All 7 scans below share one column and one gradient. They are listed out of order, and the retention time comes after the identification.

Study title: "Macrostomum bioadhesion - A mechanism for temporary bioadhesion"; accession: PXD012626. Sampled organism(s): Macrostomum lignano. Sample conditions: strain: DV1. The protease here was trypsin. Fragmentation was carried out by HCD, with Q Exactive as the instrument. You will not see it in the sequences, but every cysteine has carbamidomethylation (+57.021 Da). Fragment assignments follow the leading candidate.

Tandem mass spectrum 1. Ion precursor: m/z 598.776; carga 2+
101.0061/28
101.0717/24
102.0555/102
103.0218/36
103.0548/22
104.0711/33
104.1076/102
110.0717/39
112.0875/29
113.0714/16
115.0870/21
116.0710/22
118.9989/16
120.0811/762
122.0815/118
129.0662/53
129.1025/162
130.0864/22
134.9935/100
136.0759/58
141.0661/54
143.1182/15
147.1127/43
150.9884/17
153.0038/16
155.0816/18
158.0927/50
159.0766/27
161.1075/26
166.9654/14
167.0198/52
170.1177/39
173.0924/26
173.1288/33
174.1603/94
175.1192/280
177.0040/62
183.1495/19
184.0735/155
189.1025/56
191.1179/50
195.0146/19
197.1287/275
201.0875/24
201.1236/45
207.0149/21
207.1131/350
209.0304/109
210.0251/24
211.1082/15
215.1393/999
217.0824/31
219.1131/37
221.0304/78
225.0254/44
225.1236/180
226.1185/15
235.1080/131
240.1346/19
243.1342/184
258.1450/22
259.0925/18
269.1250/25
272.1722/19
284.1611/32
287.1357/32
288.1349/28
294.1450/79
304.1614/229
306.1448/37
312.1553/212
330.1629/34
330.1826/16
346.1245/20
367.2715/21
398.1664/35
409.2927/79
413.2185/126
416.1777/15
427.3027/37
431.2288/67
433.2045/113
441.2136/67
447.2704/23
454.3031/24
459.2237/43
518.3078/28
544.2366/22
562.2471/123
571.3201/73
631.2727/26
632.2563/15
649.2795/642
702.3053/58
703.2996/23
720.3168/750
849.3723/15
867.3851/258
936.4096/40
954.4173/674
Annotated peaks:
m/z 175.1192: y1 +R
m/z 304.1614: y2 +E
m/z 433.2045: y3 +E
m/z 562.2471: y4 +E
m/z 649.2795: y5 +S
m/z 720.3168: y6 +A
m/z 867.3851: y7 +F
m/z 954.4173: y8 +S
m/z 243.1342: b2 +EL
m/z 330.1629: b3 +S
m/z 158.0927: y1-NH3
m/z 287.1357: y2-NH3
m/z 416.1777: y3-NH3
m/z 544.2366: y4-H2O
m/z 631.2727: y5-H2O
m/z 632.2563: y5-NH3
m/z 702.3053: y6-H2O
m/z 849.3723: y7-H2O
m/z 936.4096: y8-H2O
m/z 225.1236: b2-H2O
m/z 312.1553: b3-H2O
m/z 459.2237: b4-H2O
m/z 102.0555: a1
m/z 215.1393: a2
m/z 141.0661: int. AS-H2O
m/z 159.0766: int. AS
m/z 173.1288: int. LS-CO
m/z 191.1179: int. FA-CO
m/z 201.1236: int. LS
m/z 207.1131: int. SF-CO
m/z 217.0824: int. SE
m/z 219.1131: int. FA
m/z 235.1080: int. SF
m/z 259.0925: int. EE
m/z 288.1349: int. SFA-H2O
m/z 306.1448: int. SFA
m/z 346.1245: int. SEE
m/z 112.0875: imm. R-NH3
m/z 120.0811: imm. F
Best match: ELSFASEEER
Reliability: very high
Retention time: 32.8 min

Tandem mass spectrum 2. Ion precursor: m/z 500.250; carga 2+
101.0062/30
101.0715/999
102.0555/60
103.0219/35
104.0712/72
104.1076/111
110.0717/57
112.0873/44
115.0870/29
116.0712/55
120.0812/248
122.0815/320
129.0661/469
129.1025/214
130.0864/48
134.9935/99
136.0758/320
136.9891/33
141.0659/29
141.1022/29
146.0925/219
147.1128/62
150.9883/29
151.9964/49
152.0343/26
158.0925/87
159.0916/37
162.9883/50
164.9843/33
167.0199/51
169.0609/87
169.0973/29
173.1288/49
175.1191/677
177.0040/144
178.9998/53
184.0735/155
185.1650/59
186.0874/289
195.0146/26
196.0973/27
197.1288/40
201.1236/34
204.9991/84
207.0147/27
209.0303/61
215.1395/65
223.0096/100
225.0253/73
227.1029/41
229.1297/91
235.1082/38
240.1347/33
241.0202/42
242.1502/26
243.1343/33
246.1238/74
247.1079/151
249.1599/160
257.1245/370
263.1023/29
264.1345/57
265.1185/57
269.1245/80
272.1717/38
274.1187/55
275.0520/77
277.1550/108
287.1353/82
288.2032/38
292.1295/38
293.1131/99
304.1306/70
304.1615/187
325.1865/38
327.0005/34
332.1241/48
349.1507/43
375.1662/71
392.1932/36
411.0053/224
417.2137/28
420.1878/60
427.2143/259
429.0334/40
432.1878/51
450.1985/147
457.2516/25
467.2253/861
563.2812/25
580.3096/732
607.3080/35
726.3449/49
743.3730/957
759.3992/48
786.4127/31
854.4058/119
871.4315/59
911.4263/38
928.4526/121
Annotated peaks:
m/z 175.1191: y1 +R
m/z 304.1615: y2 +E
m/z 467.2253: y3 +Y
m/z 580.3096: y4 +I
m/z 743.3730: y5 +Y
m/z 871.4315: y6 +Q
m/z 928.4526: y7 +G
m/z 129.0661: b2 +AG
m/z 257.1245: b3 +Q
m/z 420.1878: b4 +Y
m/z 158.0925: y1-NH3
m/z 287.1353: y2-NH3
m/z 450.1985: y3-NH3
m/z 563.2812: y4-NH3
m/z 726.3449: y5-NH3
m/z 854.4058: y6-NH3
m/z 427.2143: y6-H2O++
m/z 911.4263: y7-NH3
m/z 101.0715: a2
m/z 229.1297: a3
m/z 392.1932: a4
m/z 186.0874: int. GQ
m/z 249.1599: int. YI-CO
m/z 264.1345: int. QY-CO
m/z 265.1185: int. YE-CO
m/z 277.1550: int. YI
m/z 292.1295: int. QY
m/z 293.1131: int. YE
m/z 349.1507: int. GQY
m/z 102.0555: imm. E
m/z 112.0873: imm. R-NH3
m/z 136.0758: imm. Y
Best match: AGQYIYER
Reliability: very high
Retention time: 27.2 min

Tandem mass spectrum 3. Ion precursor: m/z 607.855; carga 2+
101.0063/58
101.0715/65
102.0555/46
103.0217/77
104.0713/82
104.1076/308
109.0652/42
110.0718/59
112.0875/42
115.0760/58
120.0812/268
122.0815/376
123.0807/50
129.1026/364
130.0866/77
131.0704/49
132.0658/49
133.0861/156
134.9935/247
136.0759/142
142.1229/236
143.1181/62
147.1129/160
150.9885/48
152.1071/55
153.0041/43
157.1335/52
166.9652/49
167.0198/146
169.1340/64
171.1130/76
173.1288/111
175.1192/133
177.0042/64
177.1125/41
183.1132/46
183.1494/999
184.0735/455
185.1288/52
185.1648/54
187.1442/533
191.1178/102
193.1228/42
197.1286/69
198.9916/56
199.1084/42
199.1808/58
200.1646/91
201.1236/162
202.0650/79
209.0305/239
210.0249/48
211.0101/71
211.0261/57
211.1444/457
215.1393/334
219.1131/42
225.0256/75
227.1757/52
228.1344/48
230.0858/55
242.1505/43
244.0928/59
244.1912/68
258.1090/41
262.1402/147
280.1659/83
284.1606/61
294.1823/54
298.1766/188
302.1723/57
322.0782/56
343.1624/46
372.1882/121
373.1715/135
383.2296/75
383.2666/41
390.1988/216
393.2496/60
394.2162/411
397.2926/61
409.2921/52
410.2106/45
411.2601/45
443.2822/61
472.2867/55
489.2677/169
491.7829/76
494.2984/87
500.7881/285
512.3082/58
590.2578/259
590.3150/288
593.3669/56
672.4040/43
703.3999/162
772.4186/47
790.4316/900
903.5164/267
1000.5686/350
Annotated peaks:
m/z 147.1129: y1 +K
m/z 262.1402: y2 +D
m/z 390.1988: y3 +Q
m/z 489.2677: y4 +V
m/z 590.3150: y5 +T
m/z 703.3999: y6 +L
m/z 790.4316: y7 +S
m/z 903.5164: y8 +L
m/z 1000.5686: y9 +P
m/z 500.7881: y9++
m/z 215.1393: b2 +IT
m/z 512.3082: b5 +PLS
m/z 129.1026: y1-H2O
m/z 130.0866: y1-NH3
m/z 372.1882: y3-H2O
m/z 373.1715: y3-NH3
m/z 772.4186: y7-H2O
m/z 491.7829: y9-H2O++
m/z 197.1286: b2-H2O
m/z 294.1823: b3-H2O
m/z 494.2984: b5-H2O
m/z 187.1442: a2
m/z 280.1659: int. PLS-H2O
m/z 284.1606: int. SLT-H2O
m/z 298.1766: int. PLS
m/z 302.1723: int. SLT
m/z 343.1624: int. VQD
m/z 411.2601: int. PLSL
m/z 101.0715: imm. Q
Best match: ITPLSLTVQDK
Reliability: very high
Retention time: 40.4 min

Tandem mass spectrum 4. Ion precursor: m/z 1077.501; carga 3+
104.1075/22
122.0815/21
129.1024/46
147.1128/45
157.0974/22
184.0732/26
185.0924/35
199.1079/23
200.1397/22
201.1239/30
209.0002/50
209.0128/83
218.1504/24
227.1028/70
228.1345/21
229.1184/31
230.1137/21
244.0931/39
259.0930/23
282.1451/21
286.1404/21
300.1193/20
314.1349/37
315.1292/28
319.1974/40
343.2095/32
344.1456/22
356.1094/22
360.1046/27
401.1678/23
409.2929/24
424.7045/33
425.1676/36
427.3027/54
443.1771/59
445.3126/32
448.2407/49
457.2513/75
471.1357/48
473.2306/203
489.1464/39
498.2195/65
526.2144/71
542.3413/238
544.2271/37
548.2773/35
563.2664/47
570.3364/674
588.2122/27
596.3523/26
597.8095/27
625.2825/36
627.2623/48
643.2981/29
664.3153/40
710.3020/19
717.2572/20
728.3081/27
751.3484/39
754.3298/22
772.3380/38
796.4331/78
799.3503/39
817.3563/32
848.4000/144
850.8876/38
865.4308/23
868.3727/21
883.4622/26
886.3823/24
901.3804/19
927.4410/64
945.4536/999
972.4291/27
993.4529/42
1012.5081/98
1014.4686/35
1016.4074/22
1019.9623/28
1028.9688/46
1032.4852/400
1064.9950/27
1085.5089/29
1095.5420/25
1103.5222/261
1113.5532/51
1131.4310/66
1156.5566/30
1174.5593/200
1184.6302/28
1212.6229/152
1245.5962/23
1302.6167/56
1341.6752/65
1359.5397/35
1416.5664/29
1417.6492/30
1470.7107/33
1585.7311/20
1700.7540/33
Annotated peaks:
m/z 147.1128: y1 +K
m/z 218.1504: y2 +A
m/z 319.1974: y3 +T
m/z 448.2407: y4 +E
m/z 563.2664: y5 +D
m/z 664.3153: y6 +T
m/z 751.3484: y7 +S
m/z 848.4000: y8 +P
m/z 424.7045: y8++
m/z 945.4536: y9 +P
m/z 473.2306: y9++
m/z 1032.4852: y10 +S
m/z 1103.5222: y11 +A
m/z 1174.5593: y12 +A
m/z 1245.5962: y13 +A
m/z 1302.6167: y14 +G
m/z 1417.6492: y15 +D
m/z 343.2095: b3 +RSV
m/z 457.2513: b4 +N
m/z 570.3364: b5 +I
m/z 796.4331: b7 +PE
m/z 883.4622: b8 +S
m/z 1012.5081: b9 +E
m/z 1113.5532: b10 +T
m/z 1212.6229: b11 +V
m/z 1341.6752: b12 +E
m/z 1470.7107: b13 +E
m/z 1585.7311: b14 +D
m/z 1700.7540: b15 +D
m/z 850.8876: b15++
m/z 993.4529: b18++ +LDG
m/z 1028.9688: b19++ +A
m/z 129.1024: y1-H2O
m/z 200.1397: y2-H2O
m/z 201.1239: y2-NH3
m/z 927.4410: y9-H2O
m/z 1014.4686: y10-H2O
m/z 1085.5089: y11-H2O
m/z 1156.5566: y12-H2O
m/z 643.2981: y14-NH3++
m/z 1095.5420: b10-H2O
m/z 548.2773: b10-H2O++
m/z 597.8095: b11-H2O++
m/z 1019.9623: b19-H2O++
m/z 542.3413: a5
m/z 1184.6302: a11
m/z 157.0974: int. SP-CO
m/z 185.0924: int. SP
m/z 199.1079: int. PE-CO
m/z 227.1028: int. PE
m/z 228.1345: int. NI
m/z 229.1184: int. VE
m/z 230.1137: int. AAS
m/z 244.0931: int. DGA
m/z 259.0930: int. EE
m/z 282.1451: int. SPP
m/z 286.1404: int. LDG
m/z 314.1349: int. PES
m/z 315.1292: int. DGAA
m/z 344.1456: int. DDL
m/z 360.1046: int. EDD
m/z 401.1678: int. DLDG
m/z 443.1771: int. PESE
m/z 489.1464: int. EEDD
m/z 498.2195: int. PPSTD
m/z 544.2271: int. PESET
m/z 627.2623: int. PPSTDE
Best match: RSVNIPESETVEEDDLDGAAASPPSTDETAK
Reliability: very high
Retention time: 36.2 min

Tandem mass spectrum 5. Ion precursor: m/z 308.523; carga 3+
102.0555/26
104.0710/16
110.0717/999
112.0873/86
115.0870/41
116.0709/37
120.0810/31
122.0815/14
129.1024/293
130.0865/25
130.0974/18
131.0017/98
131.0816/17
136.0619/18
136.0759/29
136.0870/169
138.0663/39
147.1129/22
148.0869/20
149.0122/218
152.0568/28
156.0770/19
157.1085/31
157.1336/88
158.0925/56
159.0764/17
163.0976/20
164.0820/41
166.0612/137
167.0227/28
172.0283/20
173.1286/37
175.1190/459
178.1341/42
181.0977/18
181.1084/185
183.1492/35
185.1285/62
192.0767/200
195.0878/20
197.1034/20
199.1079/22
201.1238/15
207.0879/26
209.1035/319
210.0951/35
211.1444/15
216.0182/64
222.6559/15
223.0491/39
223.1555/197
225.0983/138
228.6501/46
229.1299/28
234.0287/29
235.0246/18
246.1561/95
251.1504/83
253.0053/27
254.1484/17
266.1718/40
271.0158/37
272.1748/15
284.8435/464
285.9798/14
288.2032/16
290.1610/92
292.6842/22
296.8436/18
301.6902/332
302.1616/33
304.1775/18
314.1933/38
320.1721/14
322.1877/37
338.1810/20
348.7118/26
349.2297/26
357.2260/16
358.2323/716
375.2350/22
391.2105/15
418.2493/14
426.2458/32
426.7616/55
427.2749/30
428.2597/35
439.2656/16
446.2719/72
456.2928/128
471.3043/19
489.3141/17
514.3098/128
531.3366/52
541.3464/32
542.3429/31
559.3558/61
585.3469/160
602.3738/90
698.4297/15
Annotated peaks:
m/z 175.1190: y1 +R
m/z 222.6559: y3++ +LR
m/z 531.3366: y4 +S
m/z 266.1718: y4++
m/z 602.3738: y5 +A
m/z 301.6902: y5++
m/z 358.2323: y6++ +I
m/z 426.7616: y7++ +H
m/z 284.8435: y7+++
m/z 209.1035: b2 +AH
m/z 322.1877: b3 +I
m/z 157.1085: y1-H2O
m/z 158.0925: y1-NH3
m/z 314.1933: y2-NH3
m/z 427.2749: y3-NH3
m/z 514.3098: y4-NH3
m/z 585.3469: y5-NH3
m/z 292.6842: y5-H2O++
m/z 698.4297: y6-NH3
m/z 349.2297: y6-H2O++
m/z 418.2493: y7-NH3++
m/z 304.1775: b3-H2O
m/z 181.1084: a2
m/z 131.0816: int. AS-CO
m/z 157.1336: int. IA-CO
m/z 159.0764: int. AS
m/z 173.1286: int. SL-CO
m/z 185.1285: int. IA
m/z 201.1238: int. SL
m/z 223.1555: int. HI-CO
m/z 251.1504: int. HI
m/z 357.2260: int. SLR
m/z 428.2597: int. ASLR
m/z 110.0717: imm. H
m/z 112.0873: imm. R-NH3
Best match: AHIASLRR
Reliability: very high
Retention time: 17.0 min

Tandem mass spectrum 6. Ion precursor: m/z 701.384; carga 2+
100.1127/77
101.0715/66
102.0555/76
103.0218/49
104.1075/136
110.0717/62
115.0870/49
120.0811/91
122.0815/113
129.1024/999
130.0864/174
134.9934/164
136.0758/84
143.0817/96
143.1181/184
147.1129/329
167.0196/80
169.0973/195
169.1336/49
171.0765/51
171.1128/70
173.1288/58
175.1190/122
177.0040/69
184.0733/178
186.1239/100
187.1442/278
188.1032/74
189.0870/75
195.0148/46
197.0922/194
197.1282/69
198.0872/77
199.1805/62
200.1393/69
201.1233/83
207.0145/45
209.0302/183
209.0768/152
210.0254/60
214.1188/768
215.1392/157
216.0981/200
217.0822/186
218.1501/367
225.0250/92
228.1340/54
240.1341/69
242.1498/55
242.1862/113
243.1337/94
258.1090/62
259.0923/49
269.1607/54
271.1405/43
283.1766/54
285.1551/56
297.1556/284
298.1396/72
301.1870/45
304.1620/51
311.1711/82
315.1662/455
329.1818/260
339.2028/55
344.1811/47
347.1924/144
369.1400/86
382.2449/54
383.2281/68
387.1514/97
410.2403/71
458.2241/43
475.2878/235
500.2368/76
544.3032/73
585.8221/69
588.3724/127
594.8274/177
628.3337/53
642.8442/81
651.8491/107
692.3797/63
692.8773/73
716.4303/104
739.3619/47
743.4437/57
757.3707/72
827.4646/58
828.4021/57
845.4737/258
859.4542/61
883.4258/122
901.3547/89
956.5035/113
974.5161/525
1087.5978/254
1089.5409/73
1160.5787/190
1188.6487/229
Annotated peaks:
m/z 147.1129: y1 +K
m/z 218.1501: y2 +A
m/z 347.1924: y3 +E
m/z 475.2878: y4 +K
m/z 588.3724: y5 +L
m/z 716.4303: y6 +Q
m/z 845.4737: y7 +E
m/z 974.5161: y8 +E
m/z 1087.5978: y9 +L
m/z 544.3032: y9++
m/z 1188.6487: y10 +T
m/z 594.8274: y10++
m/z 651.8491: y11++ +N
m/z 214.1188: b2 +VN
m/z 315.1662: b3 +T
m/z 628.3337: b11++
m/z 129.1024: y1-H2O
m/z 130.0864: y1-NH3
m/z 200.1393: y2-H2O
m/z 201.1233: y2-NH3
m/z 329.1818: y3-H2O
m/z 827.4646: y7-H2O
m/z 956.5035: y8-H2O
m/z 585.8221: y10-H2O++
m/z 642.8442: y11-H2O++
m/z 197.0922: b2-NH3
m/z 297.1556: b3-H2O
m/z 298.1396: b3-NH3
m/z 410.2403: b4-H2O
m/z 186.1239: a2
m/z 692.3797: p-H2O++
m/z 187.1442: int. TL-CO
m/z 188.1032: int. NT-CO
m/z 197.1282: int. TL-H2O
m/z 198.0872: int. NT-H2O
m/z 215.1392: int. TL
m/z 216.0981: int. NT
m/z 242.1498: int. QL
m/z 242.1862: int. LK
m/z 243.1337: int. LE
m/z 258.1090: int. EQ
m/z 259.0923: int. EE
m/z 344.1811: int. TLE
m/z 369.1400: int. EEQ-H2O
m/z 387.1514: int. EEQ
m/z 458.2241: int. NTLE
m/z 500.2368: int. LEEQ
m/z 101.0715: imm. Q
m/z 102.0555: imm. E
m/z 692.8773: p-H2O++ iso1
Best match: VNTLEEQLKEAK
Reliability: very high
Retention time: 31.5 min

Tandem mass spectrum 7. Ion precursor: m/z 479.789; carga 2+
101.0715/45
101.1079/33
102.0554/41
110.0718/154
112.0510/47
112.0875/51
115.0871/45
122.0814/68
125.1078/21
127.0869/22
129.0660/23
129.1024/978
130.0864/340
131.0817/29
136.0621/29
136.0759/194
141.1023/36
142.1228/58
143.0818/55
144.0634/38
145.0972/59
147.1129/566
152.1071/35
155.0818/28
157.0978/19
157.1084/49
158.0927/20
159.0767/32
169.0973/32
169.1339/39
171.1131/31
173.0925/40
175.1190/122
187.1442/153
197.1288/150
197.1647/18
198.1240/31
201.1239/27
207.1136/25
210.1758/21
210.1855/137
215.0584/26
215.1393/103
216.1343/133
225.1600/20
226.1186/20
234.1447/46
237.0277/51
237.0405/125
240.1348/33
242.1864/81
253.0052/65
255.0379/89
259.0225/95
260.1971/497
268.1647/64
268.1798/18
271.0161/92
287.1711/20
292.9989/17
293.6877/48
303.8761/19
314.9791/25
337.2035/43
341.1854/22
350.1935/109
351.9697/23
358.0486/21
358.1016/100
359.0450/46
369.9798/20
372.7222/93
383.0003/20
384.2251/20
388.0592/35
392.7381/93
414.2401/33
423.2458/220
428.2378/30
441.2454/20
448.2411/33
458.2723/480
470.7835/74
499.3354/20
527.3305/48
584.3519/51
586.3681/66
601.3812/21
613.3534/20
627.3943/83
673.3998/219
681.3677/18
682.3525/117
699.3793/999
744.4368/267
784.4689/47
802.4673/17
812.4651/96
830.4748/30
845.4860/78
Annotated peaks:
m/z 147.1129: y1 +K
m/z 260.1971: y2 +L
m/z 802.4673: y7
m/z 527.3305: b4
m/z 584.3519: b5 +G
m/z 699.3793: b6 +D
m/z 350.1935: b6++
m/z 812.4651: b7 +L
m/z 129.1024: y1-H2O
m/z 130.0864: y1-NH3
m/z 242.1864: y2-H2O
m/z 268.1798: b2-NH3
m/z 681.3677: b6-H2O
m/z 682.3525: b6-NH3
m/z 341.1854: b6-H2O++
m/z 499.3354: a4
m/z 784.4689: a7
m/z 470.7835: p-H2O++
m/z 101.1079: imm. K
m/z 102.0554: imm. E
m/z 112.0875: imm. R-NH3
Best match: RKIEGDLK
Reliability: very high
Retention time: 15.3 min